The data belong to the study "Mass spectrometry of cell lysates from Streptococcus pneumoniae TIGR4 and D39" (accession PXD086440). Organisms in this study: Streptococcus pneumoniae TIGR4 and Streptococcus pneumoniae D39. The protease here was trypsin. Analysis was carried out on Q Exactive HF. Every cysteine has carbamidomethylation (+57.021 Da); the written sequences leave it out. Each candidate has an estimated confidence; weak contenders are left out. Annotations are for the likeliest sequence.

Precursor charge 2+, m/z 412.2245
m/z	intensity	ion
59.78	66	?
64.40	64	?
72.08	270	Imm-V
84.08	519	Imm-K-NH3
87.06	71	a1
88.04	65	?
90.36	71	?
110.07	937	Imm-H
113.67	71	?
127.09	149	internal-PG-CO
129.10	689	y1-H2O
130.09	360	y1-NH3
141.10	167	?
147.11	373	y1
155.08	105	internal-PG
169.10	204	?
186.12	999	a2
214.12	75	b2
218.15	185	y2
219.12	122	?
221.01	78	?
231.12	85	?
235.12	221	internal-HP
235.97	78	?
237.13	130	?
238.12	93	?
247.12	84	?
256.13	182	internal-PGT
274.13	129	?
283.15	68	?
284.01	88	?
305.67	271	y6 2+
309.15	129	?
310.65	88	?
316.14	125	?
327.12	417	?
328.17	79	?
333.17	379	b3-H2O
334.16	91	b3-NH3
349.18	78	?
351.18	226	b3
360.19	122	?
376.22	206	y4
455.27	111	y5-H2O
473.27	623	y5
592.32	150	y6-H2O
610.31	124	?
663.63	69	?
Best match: NVHPGTAK
Chance of being right: 99%
Calculated monoisotopic mass: 822.4348 Da | Precursor mass error: -0.4 ppm | Backbone bonds with an ion: 5 of 7 | Order not shown by the fragments: N1-V2, G5-T6